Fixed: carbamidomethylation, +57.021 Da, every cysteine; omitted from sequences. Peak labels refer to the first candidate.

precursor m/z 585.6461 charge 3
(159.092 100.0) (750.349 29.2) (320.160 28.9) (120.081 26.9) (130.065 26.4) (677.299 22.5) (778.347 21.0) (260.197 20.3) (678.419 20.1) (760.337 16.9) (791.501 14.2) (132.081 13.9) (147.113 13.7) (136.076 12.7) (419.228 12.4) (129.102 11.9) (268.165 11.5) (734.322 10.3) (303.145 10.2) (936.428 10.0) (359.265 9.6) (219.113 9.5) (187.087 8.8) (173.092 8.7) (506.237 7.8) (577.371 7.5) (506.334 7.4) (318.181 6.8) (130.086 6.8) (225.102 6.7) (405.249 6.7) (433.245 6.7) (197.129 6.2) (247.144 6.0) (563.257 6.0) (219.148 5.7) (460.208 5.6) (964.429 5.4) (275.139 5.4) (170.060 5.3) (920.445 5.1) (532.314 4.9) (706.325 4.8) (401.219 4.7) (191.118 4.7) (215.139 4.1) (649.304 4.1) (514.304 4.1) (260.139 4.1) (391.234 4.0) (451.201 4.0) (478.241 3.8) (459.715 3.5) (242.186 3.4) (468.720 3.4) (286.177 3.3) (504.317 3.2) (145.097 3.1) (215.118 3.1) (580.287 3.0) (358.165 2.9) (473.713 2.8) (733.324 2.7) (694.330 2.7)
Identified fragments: immonium F 120.081 | y1-H2O 129.102 | y1-NH3 130.086 | immonium Y 136.076 | internal TA-CO 145.097 | y1 147.113 | immonium W 159.092 | internal TA 173.092 | internal AF-CO 191.118 | internal LT-H2O 197.129 | internal LT 215.139 | internal AF 219.113 | internal FV-CO 219.148 | y2-H2O 242.186 | internal FV 247.144 | y2 260.197 | internal LTA-H2O 268.165 | internal LTA 286.177 | b2-NH3 303.145 | internal AFV 318.181 | internal TAF 320.160 | y3 359.265 | internal TWL 401.219 | internal TAFV 419.228 | internal LTAF 433.245 | b8-H2O++ 473.713 | a4 478.241 | b4 506.237 | y4 506.334 | b5 563.257 | y5 577.371 | a6 649.304 | b6 677.299 | y6 678.419 | a7 750.349 | b7-H2O 760.337 | b7 778.347 | y7 791.501 | a8 936.428 | b8 964.429
Hits:
1. YRGEGNTWLTAFVLK (very strong, 99%)
PTMs: none
Theoretical neutral mass: 1753.9152 Da
Mass error: +0.7 ppm
Matched intensity: 78%
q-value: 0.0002
Observed mass: 1753.916 Da
Order not shown by the fragments: Y1-E4

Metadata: Digestion: trypsin. Data acquired on Q Exactive.